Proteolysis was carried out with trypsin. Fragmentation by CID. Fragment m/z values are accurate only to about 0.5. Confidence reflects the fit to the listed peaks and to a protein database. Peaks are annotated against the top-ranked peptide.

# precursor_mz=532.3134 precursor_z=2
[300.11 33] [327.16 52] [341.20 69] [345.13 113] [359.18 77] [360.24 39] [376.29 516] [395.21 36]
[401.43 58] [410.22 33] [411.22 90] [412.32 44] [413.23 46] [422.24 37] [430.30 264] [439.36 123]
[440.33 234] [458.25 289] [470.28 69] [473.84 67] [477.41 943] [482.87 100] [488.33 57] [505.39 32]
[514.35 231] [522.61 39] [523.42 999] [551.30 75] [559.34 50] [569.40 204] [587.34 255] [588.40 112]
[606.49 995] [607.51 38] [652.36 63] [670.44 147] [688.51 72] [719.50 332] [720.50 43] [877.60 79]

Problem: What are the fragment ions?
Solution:
y1 376.29
y2 477.41
y3 606.49
y4 719.50
y6 877.60
y6++ 439.36
y7++ 482.87
b4 345.13
b5 458.25
b6 587.34
b7 688.51
b4-H2O 327.16
b5-H2O 440.33
b6-H2O 569.40
b7-H2O 670.44
a6 559.34
a5 or y6-H2O++ 430.30
p-H2O++ 523.42
y3 isotope 607.51
y4 isotope 720.50

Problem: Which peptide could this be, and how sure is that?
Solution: VSGTLETK[TMT6plex]
P(correct): 0.99
Not ruled out: none